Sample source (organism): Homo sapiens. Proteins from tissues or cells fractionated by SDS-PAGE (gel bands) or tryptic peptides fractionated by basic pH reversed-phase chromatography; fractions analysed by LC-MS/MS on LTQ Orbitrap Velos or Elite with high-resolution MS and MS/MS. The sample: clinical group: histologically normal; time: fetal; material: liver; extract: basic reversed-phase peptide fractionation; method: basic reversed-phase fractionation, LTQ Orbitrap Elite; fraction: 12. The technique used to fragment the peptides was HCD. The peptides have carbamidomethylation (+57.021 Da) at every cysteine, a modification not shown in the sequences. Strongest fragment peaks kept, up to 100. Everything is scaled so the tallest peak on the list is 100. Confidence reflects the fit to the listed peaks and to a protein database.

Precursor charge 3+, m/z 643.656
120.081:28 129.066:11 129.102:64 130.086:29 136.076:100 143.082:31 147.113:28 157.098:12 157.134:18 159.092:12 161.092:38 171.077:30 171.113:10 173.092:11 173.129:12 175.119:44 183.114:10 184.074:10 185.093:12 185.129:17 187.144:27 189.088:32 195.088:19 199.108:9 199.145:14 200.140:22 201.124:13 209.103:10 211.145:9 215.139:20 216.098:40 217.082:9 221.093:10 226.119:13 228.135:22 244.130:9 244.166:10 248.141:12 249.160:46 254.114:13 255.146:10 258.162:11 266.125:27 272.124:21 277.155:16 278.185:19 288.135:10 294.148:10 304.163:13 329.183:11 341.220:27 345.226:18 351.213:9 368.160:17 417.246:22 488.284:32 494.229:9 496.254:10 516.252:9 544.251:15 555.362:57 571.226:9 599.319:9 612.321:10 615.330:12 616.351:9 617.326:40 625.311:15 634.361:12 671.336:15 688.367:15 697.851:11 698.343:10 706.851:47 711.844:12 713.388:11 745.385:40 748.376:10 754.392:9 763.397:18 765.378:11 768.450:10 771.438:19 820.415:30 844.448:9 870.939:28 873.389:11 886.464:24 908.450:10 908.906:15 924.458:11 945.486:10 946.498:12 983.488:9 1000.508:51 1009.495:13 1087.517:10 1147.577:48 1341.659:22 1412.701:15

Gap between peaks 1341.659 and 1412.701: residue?
Difference 71.042, in line with alanine (A) (residue mass 71.037).

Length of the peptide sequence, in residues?
Its length is 18 residues.

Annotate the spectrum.
120.081 -> immonium F; 161.092 -> a2; 171.077 -> b2-H2O; 175.119 -> y1; 189.088 -> b2; 266.125 -> int AGH; 272.124 -> b3-H2O; 278.185 -> y5++; 329.183 -> int TNI; 345.226 -> y3; 555.362 -> y5; 671.336 -> y12++; 697.851 -> y13-H2O++; 698.343 -> y13-NH3++; 706.851 -> y13++; 754.392 -> y14-H2O++; 763.397 -> y14++; 771.438 -> y7; 820.415 -> y15++; 870.939 -> y16++; 886.464 -> y8; 983.488 -> y9-NH3; 1000.508 -> y9; 1147.577 -> y10; 1341.659 -> y12; 1412.701 -> y13

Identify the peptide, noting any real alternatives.
#1 STTNIAGHFNDESPLGLR 99%

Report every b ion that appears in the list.
b2.

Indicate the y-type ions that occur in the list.
y1, y3, y5, y7, y8, y9, y10, y12, y13, y14, y15 and y16.

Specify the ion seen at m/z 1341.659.
The peak at m/z 1341.659 is assigned to y12, which represents the last 12 residues (GHFNDESPLGLR), charge 1+.